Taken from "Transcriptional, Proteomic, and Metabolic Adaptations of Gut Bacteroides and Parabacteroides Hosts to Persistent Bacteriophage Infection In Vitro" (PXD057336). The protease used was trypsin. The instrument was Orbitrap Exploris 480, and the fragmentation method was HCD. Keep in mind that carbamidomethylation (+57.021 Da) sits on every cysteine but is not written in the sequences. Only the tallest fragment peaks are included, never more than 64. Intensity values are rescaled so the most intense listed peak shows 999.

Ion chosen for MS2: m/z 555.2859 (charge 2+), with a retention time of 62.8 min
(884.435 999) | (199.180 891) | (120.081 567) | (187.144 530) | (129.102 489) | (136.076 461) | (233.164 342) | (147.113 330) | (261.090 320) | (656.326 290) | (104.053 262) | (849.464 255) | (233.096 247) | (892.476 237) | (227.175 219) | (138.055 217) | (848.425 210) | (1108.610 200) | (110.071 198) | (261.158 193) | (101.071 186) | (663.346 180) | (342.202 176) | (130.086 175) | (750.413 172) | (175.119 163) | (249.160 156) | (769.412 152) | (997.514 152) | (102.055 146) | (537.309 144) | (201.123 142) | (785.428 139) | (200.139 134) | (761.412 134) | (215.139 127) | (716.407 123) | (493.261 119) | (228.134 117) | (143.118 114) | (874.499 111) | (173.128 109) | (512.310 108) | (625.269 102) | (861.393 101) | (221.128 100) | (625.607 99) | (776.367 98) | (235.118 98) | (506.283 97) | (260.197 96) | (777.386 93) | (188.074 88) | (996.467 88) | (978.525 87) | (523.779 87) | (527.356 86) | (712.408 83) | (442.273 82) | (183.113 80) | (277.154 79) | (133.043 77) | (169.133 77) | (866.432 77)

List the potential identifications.
MEVNVYNIK [99%]

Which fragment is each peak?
{"y1-H2O": 129.102, "imm(Y)": 136.076, "y1": 147.113, "b2": 261.090, "imm(M)": 104.053, "a2": 233.096, "y1-NH3": 130.086, "y6": 750.413, "imm(E)": 102.055, "y2": 260.197, "y8": 978.525}

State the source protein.
Large ribosomal subunit protein uL4 (rplD, Q8A477, Bacteroides thetaiotaomicron), residues 1 to 9 (other genes whose proteins hold it: 2).

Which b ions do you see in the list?
b2.

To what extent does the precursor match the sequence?
From the calculated m/z, 555.2866, an error of -1.3 ppm follows.

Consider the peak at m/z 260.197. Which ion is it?
For m/z 260.197, the assignment is y2: the last 2 residues (IK), charge 1+.